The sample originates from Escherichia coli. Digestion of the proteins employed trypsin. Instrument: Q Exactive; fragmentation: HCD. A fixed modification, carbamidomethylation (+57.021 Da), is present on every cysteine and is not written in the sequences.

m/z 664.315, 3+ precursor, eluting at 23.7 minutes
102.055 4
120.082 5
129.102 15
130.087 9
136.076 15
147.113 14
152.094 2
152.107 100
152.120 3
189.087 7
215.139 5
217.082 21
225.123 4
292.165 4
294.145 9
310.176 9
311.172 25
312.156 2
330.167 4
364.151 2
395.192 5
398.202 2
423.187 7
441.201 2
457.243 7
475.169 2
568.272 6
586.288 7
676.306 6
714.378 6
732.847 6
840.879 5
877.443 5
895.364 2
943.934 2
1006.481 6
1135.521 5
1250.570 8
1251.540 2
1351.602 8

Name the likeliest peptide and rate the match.
NK(+68.03)SEITDEEYKEFYK [0.99]

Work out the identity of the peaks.
y1 at 147.113 | y2 at 310.176 | y3 at 457.243 | y4 at 586.288 | y5 at 714.378 | y6 at 877.443 | y7 at 1006.481 | y8 at 1135.521 | y8²⁺ at 568.272 | y9 at 1250.570 | y10 at 1351.602 | y10²⁺ at 676.306 | y11²⁺ at 732.847 | y13²⁺ at 840.879 | b2 at 311.172 | b3 at 398.202 | y1-H2O at 129.102 | y1-NH3 at 130.087 | y2-H2O at 292.165 | b2-NH3 at 294.145 | b5-NH3²⁺ at 312.156 | SE-CO internal at 189.087 | IT internal at 215.139 | SE internal at 217.082 | SEI internal at 330.167 | TDEE internal at 475.169 | E immonium at 102.055 | F immonium at 120.082 | Y immonium at 136.076

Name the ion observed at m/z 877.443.
m/z 877.443 is y6: the last 6 residues (YKEFYK), charge 1+.

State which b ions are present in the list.
b2 and b3.

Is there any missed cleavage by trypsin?
Yes, 1: after K11.

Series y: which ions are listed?
y1, y2, y3, y4, y5, y6, y7, y8, y9, y10, y11 and y13.